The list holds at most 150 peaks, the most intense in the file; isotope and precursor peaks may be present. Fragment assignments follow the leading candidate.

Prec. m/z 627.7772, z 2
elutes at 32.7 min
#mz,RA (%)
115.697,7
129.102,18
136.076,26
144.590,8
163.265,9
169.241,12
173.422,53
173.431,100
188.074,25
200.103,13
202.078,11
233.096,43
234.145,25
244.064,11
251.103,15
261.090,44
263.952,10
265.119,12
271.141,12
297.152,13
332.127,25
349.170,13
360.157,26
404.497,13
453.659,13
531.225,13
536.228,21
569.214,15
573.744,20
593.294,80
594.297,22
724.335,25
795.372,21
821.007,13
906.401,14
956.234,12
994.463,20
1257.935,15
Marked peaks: 129.102 -> y1-H2O | 200.103 -> int. AQ | 233.096 -> a2 | 234.145 -> y2 | 261.090 -> b2 | 271.141 -> int. AQA | 297.152 -> y5++ | 332.127 -> b3 | 349.170 -> y3 | 360.157 -> int. PFD | 531.225 -> b5 | 593.294 -> y5 | 594.297 -> y5 isotope | 724.335 -> y6 | 795.372 -> y7 | 994.463 -> y9
Best candidate: MEAQAMPFDSK 0.99
Formula: C53H83N13O18S2
Explained intensity: 49%
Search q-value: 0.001

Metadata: Salmon, beef fat and beetroot were mixed in 20% steps (21 mixtures), cooked repeatedly in ceramic vessels and the charred foodcrust was sampled after the 1st, 5th and 9th cooking and after 52 days of burial. Proteomics tested how well the recovered proteins reflect the food input. This deposit holds a few food reference runs and a foodcrust run. The proteins had been digested by trypsin. Instrument: Orbitrap Fusion, HCD.